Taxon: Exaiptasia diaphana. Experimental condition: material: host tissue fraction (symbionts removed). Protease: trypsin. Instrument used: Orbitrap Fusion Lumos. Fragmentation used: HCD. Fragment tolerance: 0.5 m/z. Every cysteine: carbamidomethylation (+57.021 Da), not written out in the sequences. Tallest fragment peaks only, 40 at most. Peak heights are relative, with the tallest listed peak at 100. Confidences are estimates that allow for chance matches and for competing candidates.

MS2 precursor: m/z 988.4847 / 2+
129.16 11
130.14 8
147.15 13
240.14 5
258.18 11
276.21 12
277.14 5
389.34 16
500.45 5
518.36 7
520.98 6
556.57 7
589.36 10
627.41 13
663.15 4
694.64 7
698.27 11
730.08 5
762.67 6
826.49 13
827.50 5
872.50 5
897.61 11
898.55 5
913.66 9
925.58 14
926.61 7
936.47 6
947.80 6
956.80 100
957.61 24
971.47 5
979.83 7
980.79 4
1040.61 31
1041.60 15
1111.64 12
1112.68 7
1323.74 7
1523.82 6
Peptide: VRELEAQVDAM[Oxidation]EAELEK (secure, 99%)
Chemical formula: C82H138N22O32S; Monoisotopic mass: 1974.9568 Da; Error: -1.0 ppm; Intensity explained: 54%; Cleavages seen: 11 of 16; Protein match: Tropomyosin (A0A913Y901); Organism: Exaiptasia diaphana; Precursor neutral mass: 1974.955 Da; Stretches of unproven order: V1-E5, M11-E12
Marked peaks: 1040.61 (b9), 389.34 (y3), 1041.60 (b9 iso1), 925.58 (b8), 826.49 (b7), 147.15 (y1), 627.41 (b5), 1111.64 (b10), 276.21 (y2), 258.18 (y2-H2O), 698.27 (b6), 897.61 (a8), 129.16 (y1-H2O), 589.36 (y5), 1112.68 (b10 iso1), 518.36 (y4), 556.57 (b10++), 926.61 (b8 iso1), 936.47 (y8), 520.98 (b9++), 730.08 (b13++), 827.50 (b7 iso1), 500.45 (y4-H2O)